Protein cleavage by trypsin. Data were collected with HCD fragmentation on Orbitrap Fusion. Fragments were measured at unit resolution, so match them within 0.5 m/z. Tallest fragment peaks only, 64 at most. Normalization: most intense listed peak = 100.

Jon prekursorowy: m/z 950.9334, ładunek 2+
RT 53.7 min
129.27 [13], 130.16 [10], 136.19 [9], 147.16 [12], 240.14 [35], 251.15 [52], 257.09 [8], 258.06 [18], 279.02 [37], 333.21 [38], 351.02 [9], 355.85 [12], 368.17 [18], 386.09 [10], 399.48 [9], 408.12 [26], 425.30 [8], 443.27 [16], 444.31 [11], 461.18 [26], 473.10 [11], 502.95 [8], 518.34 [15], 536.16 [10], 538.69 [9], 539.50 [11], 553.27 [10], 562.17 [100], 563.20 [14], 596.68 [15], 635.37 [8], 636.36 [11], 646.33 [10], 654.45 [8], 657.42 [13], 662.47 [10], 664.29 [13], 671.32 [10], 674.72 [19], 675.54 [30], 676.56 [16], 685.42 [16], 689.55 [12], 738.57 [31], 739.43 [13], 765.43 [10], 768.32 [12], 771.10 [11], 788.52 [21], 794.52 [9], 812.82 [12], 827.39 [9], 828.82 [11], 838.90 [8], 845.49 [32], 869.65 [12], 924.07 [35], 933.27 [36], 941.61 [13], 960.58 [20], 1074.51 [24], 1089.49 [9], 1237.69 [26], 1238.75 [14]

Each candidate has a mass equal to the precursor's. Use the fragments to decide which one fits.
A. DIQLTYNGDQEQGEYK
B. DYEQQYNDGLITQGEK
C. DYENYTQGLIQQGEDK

B, DYEQQYNDGLITQGEK.

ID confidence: 99%
Fragment ions: y1 (147.16); y3 (333.21); y4 (461.18); y5 (562.17); y6 (675.54); y7 (788.52); y8 (845.49); y9 (960.58); y10 (1074.51); y11 (1237.69); b2 (279.02); b3 (408.12); b4 (536.16); b5 (664.29); b6 (827.39); y4-18 (443.27); y6-18 (657.42); y13-18^2 (738.57); b4-18 (518.34); b5-18 (646.33); a2 (251.15); a5 (636.36); imm. Y (136.19); y5 M+1 (563.20); y6 M+1 (676.56); y11 M+1 (1238.75)